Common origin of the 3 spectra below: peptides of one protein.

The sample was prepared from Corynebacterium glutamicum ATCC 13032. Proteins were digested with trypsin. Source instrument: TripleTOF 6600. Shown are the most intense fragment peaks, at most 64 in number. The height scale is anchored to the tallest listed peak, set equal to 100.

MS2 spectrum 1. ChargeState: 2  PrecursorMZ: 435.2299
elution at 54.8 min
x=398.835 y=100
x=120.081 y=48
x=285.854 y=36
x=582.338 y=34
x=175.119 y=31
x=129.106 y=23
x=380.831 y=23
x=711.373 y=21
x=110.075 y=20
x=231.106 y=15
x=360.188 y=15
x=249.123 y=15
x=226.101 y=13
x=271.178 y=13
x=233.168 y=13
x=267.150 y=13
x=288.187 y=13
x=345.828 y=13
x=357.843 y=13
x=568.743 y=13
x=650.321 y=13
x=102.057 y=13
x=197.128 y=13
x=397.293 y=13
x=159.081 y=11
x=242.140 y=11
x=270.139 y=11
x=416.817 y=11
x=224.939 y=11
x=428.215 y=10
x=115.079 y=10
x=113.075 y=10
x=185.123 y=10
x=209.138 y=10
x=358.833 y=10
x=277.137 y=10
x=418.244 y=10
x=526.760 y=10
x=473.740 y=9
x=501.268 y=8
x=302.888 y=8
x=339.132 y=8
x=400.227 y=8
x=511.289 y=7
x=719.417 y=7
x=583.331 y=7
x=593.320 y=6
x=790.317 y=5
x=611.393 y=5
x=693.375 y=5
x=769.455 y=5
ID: GTEFFLR (confidence 90%)
Explained peaks:
120.081,immonium F
175.119,y1
271.178,y2-17
418.244,y3-17
582.338,y4
693.375,y5-18
711.373,y5

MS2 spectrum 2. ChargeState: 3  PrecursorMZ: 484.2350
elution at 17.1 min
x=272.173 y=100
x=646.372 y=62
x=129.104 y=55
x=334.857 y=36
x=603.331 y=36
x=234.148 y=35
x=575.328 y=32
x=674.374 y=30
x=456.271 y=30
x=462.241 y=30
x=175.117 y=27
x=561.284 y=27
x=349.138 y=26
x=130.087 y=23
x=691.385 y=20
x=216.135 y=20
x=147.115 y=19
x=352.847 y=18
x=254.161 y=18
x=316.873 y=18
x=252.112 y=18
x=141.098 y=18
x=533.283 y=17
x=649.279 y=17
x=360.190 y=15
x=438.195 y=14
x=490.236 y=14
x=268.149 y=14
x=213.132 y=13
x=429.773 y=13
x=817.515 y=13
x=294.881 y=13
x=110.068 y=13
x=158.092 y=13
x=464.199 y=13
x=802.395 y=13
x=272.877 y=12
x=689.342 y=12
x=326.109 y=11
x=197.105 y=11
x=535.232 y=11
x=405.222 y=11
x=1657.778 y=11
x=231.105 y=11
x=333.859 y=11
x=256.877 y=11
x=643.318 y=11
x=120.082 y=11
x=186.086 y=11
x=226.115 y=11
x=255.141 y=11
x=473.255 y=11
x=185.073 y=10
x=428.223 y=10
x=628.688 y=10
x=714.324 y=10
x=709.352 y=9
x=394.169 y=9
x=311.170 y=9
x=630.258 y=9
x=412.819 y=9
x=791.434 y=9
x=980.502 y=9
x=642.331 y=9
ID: LGREFAQNADDSK (confidence 99%)
Explained peaks:
120.082,immonium F
129.104,y1-18
130.087,y1-17
147.115,y1
216.135,y2-18
234.148,y2
464.199,y4
535.232,y5
603.331,b5
646.372,a6
649.279,y6
674.374,b6

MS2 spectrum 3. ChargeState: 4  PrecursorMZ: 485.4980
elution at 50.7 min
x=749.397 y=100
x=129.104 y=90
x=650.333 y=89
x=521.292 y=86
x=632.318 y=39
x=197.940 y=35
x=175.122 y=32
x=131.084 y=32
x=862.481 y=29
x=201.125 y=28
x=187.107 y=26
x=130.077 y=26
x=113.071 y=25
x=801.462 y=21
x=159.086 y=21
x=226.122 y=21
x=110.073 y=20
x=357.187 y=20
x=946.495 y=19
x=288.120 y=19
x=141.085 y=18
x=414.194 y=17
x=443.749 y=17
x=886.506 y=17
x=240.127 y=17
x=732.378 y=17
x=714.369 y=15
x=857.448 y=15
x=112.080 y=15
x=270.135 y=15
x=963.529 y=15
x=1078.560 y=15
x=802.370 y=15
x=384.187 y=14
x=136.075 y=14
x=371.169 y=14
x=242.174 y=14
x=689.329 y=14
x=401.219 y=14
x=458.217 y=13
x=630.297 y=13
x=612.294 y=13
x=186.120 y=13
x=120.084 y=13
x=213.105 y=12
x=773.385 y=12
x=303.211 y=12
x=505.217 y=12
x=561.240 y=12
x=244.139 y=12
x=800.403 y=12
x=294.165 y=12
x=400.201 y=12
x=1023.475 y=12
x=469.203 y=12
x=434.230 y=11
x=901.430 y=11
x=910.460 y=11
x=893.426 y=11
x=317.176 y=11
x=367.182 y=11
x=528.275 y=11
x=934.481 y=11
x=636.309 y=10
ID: GTVGDKMTADTLVESMKR (confidence 99%)
Explained peaks:
131.084,a2
175.122,y1
288.120,internal TAD
303.211,y2
521.292,y4
632.318,y5-18
636.309,b13-18^2
650.333,y5
689.329,b7
732.378,y6-17
749.397,y6
862.481,y7
946.495,y8-17
963.529,y8
1078.560,y9

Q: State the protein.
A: nitrate reductase (quinone) (Cgl1189, Q8NR68).

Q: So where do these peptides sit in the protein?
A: LGREFAQNADDSK (533-545), GTVGDKMTADTLVESMKR (648-665), GTEFFLR (736-742).

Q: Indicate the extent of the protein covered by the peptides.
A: 38 of 1248 residues (3%).